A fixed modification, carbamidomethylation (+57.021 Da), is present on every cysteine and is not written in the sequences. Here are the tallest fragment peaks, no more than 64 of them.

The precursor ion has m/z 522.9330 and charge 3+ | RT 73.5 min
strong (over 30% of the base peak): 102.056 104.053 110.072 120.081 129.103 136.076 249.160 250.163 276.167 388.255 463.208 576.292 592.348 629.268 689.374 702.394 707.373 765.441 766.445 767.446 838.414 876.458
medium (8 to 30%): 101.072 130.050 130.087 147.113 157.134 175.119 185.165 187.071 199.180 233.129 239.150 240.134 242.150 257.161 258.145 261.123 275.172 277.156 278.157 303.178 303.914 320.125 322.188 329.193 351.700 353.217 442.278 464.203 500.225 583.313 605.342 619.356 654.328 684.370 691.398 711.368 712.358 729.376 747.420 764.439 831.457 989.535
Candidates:
* QKITEEMDGFLQK, probability 99%
Elemental formula: C68H111N17O23S; Monoisotopic mass: 1565.7759 Da; Error: +0.8 ppm; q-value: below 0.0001; From protein: Phosphomannomutase 2 (Pmm2, Q9Z2M7); Position in protein: 18-30; Stretches of unproven order: Q1-K2, I3-E6, G9-F10
Assignments:
- 101.07: a1
- 102.06: imm E
- 104.05: imm M
- 120.08: imm F
- 129.10: y1-18
- 130.09: y1-17
- 147.11: y1
- 239.15: b2-18
- 240.13: b2-17
- 257.16: b2
- 258.15: y2-17
- 275.17: y2
- 320.13: internal DGF
- 353.22: b3-17
- 388.26: y3
- 583.31: b5-17
- 592.35: y5
- 707.37: y6
- 711.37: b6-18
- 712.36: b6-17
- 729.38: b6
- 838.41: y7
Probably mixed in: LAHPSLAGELLCQR [z=3] - y1 175.12, y2 303.18, b3 322.19, y3 463.21, y4 576.29, b6 619.36, y5 689.37, b8 747.42, b9 876.46

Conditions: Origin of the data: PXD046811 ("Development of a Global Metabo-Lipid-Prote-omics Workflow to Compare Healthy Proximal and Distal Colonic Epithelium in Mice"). This sample is of Mus musculus origin. Sample conditions: genotype: wild type; health: healthy. The digestion used trypsin. MS/MS on Q Exactive HF-X, fragmentation by HCD.